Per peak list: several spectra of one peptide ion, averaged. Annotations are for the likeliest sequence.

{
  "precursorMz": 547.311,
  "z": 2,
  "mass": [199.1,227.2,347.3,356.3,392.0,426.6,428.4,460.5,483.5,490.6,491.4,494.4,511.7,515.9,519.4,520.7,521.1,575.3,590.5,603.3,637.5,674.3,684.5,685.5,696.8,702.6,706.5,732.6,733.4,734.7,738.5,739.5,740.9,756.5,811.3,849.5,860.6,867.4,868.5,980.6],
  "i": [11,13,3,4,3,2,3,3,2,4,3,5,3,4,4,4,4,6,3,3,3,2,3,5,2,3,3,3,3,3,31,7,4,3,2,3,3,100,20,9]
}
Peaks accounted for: 199.1 a(2); 227.2 b(2); 347.3 y(3); 356.3 b(3); 460.5 y(4); 519.4 b(4); 738.5 y(6); 739.5 y(6) iso1; 849.5 y(7)-H2O; 860.6 b(7); 867.4 y(7); 868.5 y(7) iso1; 980.6 y(8)
Candidates, best first:
1. ILEYDILSK, probability 0.99
Molecular formula: C51H84N10O16; Matched intensity: 71%; From protein: Ring assembly protein 3 (rng3, O74994); Location: 443-451; Species: Schizosaccharomyces pombe; Order not shown by the fragments: S8-K9

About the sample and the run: The sample was obtained from Schizosaccharomyces pombe. Fragmentation used: CID. Low-resolution MS/MS; allow 0.5 m/z on fragment masses.